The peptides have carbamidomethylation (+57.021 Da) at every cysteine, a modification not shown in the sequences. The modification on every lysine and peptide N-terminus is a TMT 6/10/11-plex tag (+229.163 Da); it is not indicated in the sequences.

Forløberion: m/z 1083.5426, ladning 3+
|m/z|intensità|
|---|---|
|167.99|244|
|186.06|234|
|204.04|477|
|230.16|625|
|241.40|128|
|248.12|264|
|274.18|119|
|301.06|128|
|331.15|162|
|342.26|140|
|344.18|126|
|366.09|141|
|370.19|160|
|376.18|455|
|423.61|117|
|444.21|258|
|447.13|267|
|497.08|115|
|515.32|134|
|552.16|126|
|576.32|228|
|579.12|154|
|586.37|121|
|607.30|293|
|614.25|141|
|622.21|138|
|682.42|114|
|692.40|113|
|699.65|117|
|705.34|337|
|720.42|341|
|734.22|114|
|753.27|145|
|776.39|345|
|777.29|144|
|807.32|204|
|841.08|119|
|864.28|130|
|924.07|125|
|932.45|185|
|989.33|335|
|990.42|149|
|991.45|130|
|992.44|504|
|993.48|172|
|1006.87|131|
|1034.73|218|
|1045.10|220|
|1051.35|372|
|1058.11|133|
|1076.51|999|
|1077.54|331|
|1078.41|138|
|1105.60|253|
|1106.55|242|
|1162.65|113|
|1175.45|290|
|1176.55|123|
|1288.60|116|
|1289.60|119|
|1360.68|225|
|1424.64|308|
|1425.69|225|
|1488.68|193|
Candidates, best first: {"TIYISGQIGM(ox)DPS(ph)SGQLVSGGVAEEAK": 0.50, "TIYISGQIGM(ox)DPSS(ph)GQLVSGGVAEEAK": 0.45}
The fragments leave the site open.
Source protein: 2-iminobutanoate/2-iminopropanoate deaminase (RIDA, P52758) | Precursor neutral mass: 3247.606 Da
Peak labels, assuming the first: y9 1076.51, b7 992.44, y1 376.18, precursor-H3PO4+++ 1051.35, y5 776.39, b4 720.42, y4 705.34, y8 989.33, y9 isotope 1077.54, b11 1424.64, b3 607.30, y10 1175.45, y2 447.13, b2 444.21, b8 1105.60, y3 576.32, b11 isotope 1425.69, b5 807.32, y7 932.45, b7 isotope 993.48, b1 331.15, y8 isotope 990.42, y5 isotope 777.29, y10 isotope 1176.55, y11 1288.60, b9 1162.65, a4 692.40

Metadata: Sample source (organism): Homo sapiens. Conditions of this sample: material: liver biopsy; clinical group: chronic hepatitis C virus infection; treatment: before and after direct-acting antiviral therapy mixed in TMT plex. Acquisition instrument: Orbitrap Fusion. MS2 resolution: low (0.5 m/z tolerance).